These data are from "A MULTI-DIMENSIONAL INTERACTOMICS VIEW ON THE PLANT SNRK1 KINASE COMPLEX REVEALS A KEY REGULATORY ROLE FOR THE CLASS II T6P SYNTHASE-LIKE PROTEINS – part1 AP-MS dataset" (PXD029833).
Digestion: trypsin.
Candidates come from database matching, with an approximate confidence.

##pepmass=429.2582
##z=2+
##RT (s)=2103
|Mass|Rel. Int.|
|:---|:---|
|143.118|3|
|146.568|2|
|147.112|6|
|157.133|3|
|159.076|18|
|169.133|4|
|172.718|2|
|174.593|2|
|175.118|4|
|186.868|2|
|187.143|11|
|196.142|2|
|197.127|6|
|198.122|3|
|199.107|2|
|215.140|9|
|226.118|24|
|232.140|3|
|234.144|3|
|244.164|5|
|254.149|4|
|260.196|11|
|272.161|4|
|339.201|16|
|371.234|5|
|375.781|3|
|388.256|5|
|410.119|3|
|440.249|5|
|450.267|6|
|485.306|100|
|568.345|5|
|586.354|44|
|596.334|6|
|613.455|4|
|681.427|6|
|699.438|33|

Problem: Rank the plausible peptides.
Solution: SALTPQLK
ID confidence: 99%

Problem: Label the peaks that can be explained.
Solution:
* 147.112 = y1
* 260.196 = y2
* 388.256 = y3
* 485.306 = y4
* 586.354 = y5
* 699.438 = y6
* 159.076 = b2
* 272.161 = b3
* 568.345 = y5-H2O
* 681.427 = y6-H2O
* 254.149 = b3-H2O
* 244.164 = a3
* 187.143 = internal-LT-CO
* 197.127 = internal-LT-H2O
* 198.122 = internal-PQ-CO
* 199.107 = internal-TP
* 215.140 = internal-LT
* 226.118 = internal-PQ
* 339.201 = internal-PQL
* 440.249 = internal-LTPQ

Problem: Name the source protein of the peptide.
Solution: Monothiol glutaredoxin-S14, chloroplastic (GRXS14, Q84Y95), residues 65 to 72; number of other genes with the same peptide: 2.

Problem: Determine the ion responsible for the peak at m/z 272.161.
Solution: mz=272.161; ion=b3; description=the first 3 residues (SAL), charge 1+

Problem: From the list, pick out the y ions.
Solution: y1, y2, y3, y4, y5 and y6.

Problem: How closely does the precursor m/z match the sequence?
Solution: That is an error of 0.0 ppm, since the calculated m/z is 429.2582.